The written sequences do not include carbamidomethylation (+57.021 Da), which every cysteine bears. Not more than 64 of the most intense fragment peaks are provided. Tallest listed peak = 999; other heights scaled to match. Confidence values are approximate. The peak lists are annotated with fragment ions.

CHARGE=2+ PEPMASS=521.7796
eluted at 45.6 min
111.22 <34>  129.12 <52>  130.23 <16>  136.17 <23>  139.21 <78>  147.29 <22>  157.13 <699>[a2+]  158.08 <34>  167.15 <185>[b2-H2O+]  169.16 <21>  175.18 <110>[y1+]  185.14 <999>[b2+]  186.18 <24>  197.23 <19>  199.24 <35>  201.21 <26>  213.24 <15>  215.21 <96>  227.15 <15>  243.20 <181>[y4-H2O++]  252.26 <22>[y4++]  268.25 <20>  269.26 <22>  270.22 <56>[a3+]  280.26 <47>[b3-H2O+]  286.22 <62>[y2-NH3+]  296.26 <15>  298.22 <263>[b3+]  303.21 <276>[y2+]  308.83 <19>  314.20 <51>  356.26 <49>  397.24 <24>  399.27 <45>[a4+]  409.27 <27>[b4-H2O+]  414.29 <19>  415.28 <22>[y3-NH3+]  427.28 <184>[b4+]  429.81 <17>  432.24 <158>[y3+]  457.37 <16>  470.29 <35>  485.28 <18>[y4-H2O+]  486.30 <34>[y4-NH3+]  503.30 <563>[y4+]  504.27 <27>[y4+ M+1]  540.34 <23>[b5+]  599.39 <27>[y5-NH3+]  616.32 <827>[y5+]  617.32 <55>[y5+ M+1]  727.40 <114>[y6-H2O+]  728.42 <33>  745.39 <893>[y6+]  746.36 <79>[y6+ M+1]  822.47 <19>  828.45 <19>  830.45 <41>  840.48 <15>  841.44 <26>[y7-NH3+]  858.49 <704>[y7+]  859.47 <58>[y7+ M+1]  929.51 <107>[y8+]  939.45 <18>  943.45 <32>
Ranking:
* [+42.0106]-AALELAEQR - 85%
Formula: C44H75N13O16 | Precursor error: -0.8 ppm | Observed mass: 1041.545 Da

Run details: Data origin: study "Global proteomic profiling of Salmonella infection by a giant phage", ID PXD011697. organism=Salmonella phage SPN3US. Conditions of this sample: material: cells; medium: M9CA medium with glucose. Digest: trypsin. The measurements were made on Orbitrap Fusion Lumos. Fragment masses are of low resolution, good to about 0.5 m/z.